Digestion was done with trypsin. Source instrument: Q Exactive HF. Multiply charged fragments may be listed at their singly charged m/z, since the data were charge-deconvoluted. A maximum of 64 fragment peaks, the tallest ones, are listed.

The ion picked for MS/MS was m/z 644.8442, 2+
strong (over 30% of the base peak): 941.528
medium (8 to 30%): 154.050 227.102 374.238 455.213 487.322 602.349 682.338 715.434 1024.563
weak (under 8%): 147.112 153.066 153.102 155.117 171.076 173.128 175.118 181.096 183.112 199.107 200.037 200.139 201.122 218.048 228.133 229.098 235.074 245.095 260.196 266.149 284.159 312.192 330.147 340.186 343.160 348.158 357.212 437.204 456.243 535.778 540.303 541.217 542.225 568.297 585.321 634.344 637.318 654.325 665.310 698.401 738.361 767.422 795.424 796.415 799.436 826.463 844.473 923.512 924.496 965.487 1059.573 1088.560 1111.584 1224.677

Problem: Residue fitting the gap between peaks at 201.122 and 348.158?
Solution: Difference 147.036, in line with methionine (M) with oxidation (residue mass 147.035).

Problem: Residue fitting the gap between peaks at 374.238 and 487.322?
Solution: Gap of 113.084 observed, consistent with residue mass 113.084 for leucine or isoleucine (L/I).

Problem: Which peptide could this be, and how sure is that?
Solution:
1. ISM(+15.99)PEIDLNLK (prob. 99%)

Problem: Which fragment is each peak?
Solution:
147.112  y_1
173.128  a_2
183.112  b_2-H2O
199.107  int. PE-CO
200.139  int. LN-CO
201.122  b_2
227.102  int. PE
228.133  int. LN
235.074  int. SM(+15.99)
245.095  int. M(+15.99)P
260.196  y_2
284.159  b_3-CH4SO
330.147  b_3-H2O
340.186  int. PEI
343.160  int. DLN
348.158  b_3
357.212  y_3-NH3
374.238  y_3
455.213  int. PEID
456.243  int. IDLN
487.322  y_4
535.778  y_9-H2O++
568.297  int. PEIDL
585.321  y_5-NH3
602.349  y_5
682.338  int. PEIDLN
698.401  y_6-NH3
715.434  y_6
738.361  b_7-CH4SO
826.463  y_7-H2O
844.473  y_7
923.512  y_8-H2O
924.496  y_8-NH3
941.528  y_8
965.487  b_9-CH4SO
1024.563  y_9-CH4SO
1088.560  y_9

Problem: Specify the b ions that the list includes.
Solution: b2 and b3.

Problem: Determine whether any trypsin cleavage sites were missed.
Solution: Zero missed sites.

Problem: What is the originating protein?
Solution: Neuroblast differentiation-associated protein AHNAK (AHNAK, Q09666), residues 3293 to 3303.